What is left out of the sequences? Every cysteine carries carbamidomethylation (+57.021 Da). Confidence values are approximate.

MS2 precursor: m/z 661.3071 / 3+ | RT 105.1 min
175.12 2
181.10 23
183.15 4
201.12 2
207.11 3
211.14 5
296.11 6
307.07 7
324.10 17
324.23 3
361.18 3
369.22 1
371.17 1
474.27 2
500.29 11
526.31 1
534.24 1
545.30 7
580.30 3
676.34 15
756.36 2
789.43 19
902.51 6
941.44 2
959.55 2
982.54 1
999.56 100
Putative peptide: DLGM(ox)GAFYAVGQGSDQPPR
Posterior probability: 0.50
Alternative assignments: DLGMGSFYAVGQGSDQPPR 0.10
Different peptides fit this precursor.
Neutral mass: 1980.899 Da
Interpreted peaks (top candidate):
175.12: y1
201.12: a2
369.22: y3
756.36: y7
941.44: y9

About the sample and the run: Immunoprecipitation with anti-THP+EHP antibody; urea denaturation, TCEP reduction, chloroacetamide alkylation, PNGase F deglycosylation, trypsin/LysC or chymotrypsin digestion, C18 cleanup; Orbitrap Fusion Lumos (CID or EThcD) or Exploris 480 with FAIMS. Experimental condition: organism: Homo sapiens; method: Orbitrap Fusion Lumos, trypsin digest, EThcD. Proteins were digested with trypsin. The spectra were recorded with HCD fragmentation.